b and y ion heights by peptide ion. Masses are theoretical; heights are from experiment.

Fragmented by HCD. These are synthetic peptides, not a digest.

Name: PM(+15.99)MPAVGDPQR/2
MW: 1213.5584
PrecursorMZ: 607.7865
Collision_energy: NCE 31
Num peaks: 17
175.119 7 y1
245.095 88 b2
376.136 37 b3
400.230 80 y3
420.222 12 y8²⁺
485.742 5 y9²⁺
515.257 2 y4
544.226 3 b5
559.260 1 y10²⁺
572.279 16 y5
643.294 5 b6
671.347 6 y6
742.384 7 y7
815.343 10 b8
839.437 100 y8
970.477 45 y9
1117.513 4 y10

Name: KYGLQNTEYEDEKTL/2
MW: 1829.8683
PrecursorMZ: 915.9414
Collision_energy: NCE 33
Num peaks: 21
132.102 17 y1
233.150 67 y2
292.166 42 b2
349.187 8 b3
361.245 100 y3
462.271 25 b4
490.287 42 y4
590.330 50 b5
605.314 17 y5
704.373 25 b6
734.357 8 y6
805.420 33 b7
850.394 75 b14²⁺
897.420 17 y7
934.463 75 b8
1026.463 8 y8
1097.526 33 b9
1226.569 33 b10
1241.553 17 y10
1341.596 58 b11
1470.638 25 b12

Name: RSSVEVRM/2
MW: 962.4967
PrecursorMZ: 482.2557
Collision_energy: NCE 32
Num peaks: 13
150.058 12 y1
244.140 2 b2
306.159 3 y2
331.172 3 b3
405.228 64 y3
407.730 29 b7²⁺
430.241 13 b4
534.270 3 y4
559.283 100 b5
633.339 3 y5
658.352 20 b6
720.371 11 y6
807.403 26 y7

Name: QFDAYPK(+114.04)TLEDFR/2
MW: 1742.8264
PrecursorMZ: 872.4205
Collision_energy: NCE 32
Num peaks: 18
175.119 4 y1
276.134 4 b2
322.187 45 y2
391.161 8 b3
437.214 5 y3
462.198 7 b4
511.767 1 y7²⁺
560.293 28 y8²⁺
566.257 3 y4
625.262 2 b5
641.825 4 y9²⁺
679.341 5 y5
780.389 13 y6
1022.527 7 y7
1119.579 100 y8
1282.643 16 y9
1353.680 8 y10
1468.707 10 y11

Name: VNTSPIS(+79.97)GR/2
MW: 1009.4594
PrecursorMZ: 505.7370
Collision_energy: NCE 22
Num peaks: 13
175.119 5 y1
214.119 69 b2
232.140 6 y2
305.141 12 y5²⁺
315.166 29 b3
399.181 8 y7²⁺
402.198 16 b4
456.203 16 y8²⁺
609.276 100 y5
696.308 48 y6
779.333 6 b7
797.355 90 y7
911.398 13 y8

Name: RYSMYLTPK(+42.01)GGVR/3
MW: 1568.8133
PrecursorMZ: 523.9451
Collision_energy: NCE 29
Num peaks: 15
175.119 4 y1
328.198 58 y6²⁺
331.209 2 y3
378.722 10 y7²⁺
388.230 20 y4
407.204 2 b3
458.223 14 b7²⁺
538.244 20 b4
558.336 17 y5
655.389 100 y6
701.308 54 b5
756.436 15 y7
814.392 43 b6
869.520 2 y8
915.439 13 b7

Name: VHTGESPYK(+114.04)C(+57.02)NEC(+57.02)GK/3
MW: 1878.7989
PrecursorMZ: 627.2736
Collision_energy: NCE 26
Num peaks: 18
204.134 10 y2
237.135 51 b2
338.182 10 b3
364.165 12 y3
493.208 7 y4
505.213 28 y7²⁺
524.246 6 b5
557.270 13 b9²⁺
607.250 15 y5
611.278 20 b6
635.271 26 y9²⁺
678.787 18 y10²⁺
767.281 48 y6
771.819 11 y12²⁺
822.343 100 y13²⁺
871.394 14 b8
1009.419 23 y7
1269.535 6 y9

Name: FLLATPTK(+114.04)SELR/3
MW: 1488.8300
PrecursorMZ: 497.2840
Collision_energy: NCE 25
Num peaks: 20
175.119 3 y1
261.160 52 b2
288.203 7 y2
373.711 4 y5²⁺
374.244 7 b3
417.246 3 y3
424.235 2 y6²⁺
445.281 3 b4
472.762 97 y7²⁺
504.278 20 y4
523.285 57 y8²⁺
546.329 4 b5
558.804 19 y9²⁺
615.346 100 y10²⁺
671.888 16 y11²⁺
746.416 7 y5
847.463 4 y6
944.516 29 y7
1045.564 5 y8
1116.601 2 y9